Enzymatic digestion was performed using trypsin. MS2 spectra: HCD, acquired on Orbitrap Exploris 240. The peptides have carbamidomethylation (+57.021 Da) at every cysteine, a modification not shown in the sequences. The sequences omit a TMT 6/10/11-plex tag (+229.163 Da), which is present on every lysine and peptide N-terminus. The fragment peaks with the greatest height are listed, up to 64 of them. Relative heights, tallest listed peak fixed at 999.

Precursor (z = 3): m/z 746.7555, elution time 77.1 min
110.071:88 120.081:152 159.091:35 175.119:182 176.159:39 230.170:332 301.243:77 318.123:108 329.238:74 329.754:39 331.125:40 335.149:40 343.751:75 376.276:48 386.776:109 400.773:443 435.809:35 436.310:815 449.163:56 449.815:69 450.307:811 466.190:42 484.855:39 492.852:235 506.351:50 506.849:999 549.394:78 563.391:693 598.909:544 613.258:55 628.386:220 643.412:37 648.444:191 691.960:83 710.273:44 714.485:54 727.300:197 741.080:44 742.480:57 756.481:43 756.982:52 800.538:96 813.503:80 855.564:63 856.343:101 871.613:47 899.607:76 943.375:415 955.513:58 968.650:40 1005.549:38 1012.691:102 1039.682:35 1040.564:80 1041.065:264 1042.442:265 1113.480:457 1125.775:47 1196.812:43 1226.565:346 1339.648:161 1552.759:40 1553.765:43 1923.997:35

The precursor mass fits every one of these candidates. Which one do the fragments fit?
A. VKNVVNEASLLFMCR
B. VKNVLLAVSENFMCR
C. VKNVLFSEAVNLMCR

VKNVLLAVSENFMCR, listed as B. b and y ions that find a matching peak: 14 for A, 29 for B and 15 for C.

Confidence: 99%
Marked peaks: b5 2+ (506.849), b4 2+ (450.307), b6 2+ (563.391), b7 2+ (598.909), y9 (1113.480), b3 2+ (400.773), y7 (943.375), y10 (1226.565), cleaved tag (230.170), y8 (1042.442), y5 (727.300), b8 2+ (648.444), y1 (175.119), y11 (1339.648), imm(F) (120.081), y2-NH3 (318.123), b5 (1012.691), y6 (856.343), b3 (800.538), b9 2+ (691.960), b11 2+ (813.503), a1 (301.243), b4 (899.607), b2 2+ (343.751), b1 (329.238), y14 2+ (955.513), y3-NH3 (449.163), y4 (613.258), b10 2+ isotope (756.982), a4 (871.613), b6 (1125.775), y5-NH3 (710.273), p-NH3 3+ (741.080), b10 2+ (756.481), y13 isotope (1553.765), b7 (1196.812), y3 (466.190), y13 (1552.759), y2 (335.149), internal SEN (331.125)